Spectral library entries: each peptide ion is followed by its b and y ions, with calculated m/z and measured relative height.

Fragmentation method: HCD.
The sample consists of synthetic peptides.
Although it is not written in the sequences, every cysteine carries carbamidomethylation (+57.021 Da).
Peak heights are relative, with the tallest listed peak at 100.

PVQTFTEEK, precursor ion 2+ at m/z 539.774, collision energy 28
147.113 (8) "y1+",
197.128 (44) "b2+",
276.155 (13) "y2+",
325.187 (21) "b3+",
405.198 (4) "y3+",
426.235 (4) "b4+",
441.714 (3) "y7++",
491.248 (3) "y8++",
506.246 (10) "y4+",
573.303 (2) "b5+",
653.314 (12) "y5+",
754.362 (43) "y6+",
803.393 (3) "b7+",
882.420 (100) "y7+",
932.436 (2) "b8+",
981.489 (32) "y8+"

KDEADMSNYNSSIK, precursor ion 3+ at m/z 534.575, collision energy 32
147.113 (24) "y1+",
244.129 (11) "b2+",
260.197 (9) "y2+",
280.122 (1) "b5++",
347.229 (12) "y3+",
356.187 (5) "y6++",
373.172 (6) "b3+",
389.158 (2) "b7++",
434.261 (31) "y4+",
444.209 (11) "b4+",
527.711 (2) "b9++",
548.304 (48) "y5+",
559.236 (100) "b5+",
690.276 (33) "b6+",
711.367 (46) "y6+",
728.306 (1) "b13++",
777.308 (10) "b7+",
825.410 (31) "y7+",
891.351 (14) "b8+",
912.442 (19) "y8+",
1054.415 (2) "b9+"

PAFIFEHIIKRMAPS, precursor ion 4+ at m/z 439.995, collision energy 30
106.050 (11) "y1+",
169.097 (85) "b2+",
203.103 (100) "y2+",
274.140 (5) "y3+",
316.166 (65) "b3+",
351.539 (8) "y9+++",
401.734 (11) "y7++",
421.713 (35) "b7++",
429.250 (40) "b4+",
443.576 (8) "y11+++",
458.276 (14) "y8++",
478.255 (10) "b8++",
481.271 (12) "y12+++",
495.280 (19) "b12+++",
518.959 (93) "b13+++",
526.805 (69) "y9++",
561.281 (12) "y5+",
576.318 (11) "b5+",
591.327 (21) "y10++",
598.845 (12) "b10++",
664.861 (98) "y11++",
689.376 (25) "y6+",
705.361 (8) "b6+",
721.403 (86) "y12++",
794.937 (10) "y13++",
802.460 (44) "y7+",
915.544 (20) "y8+"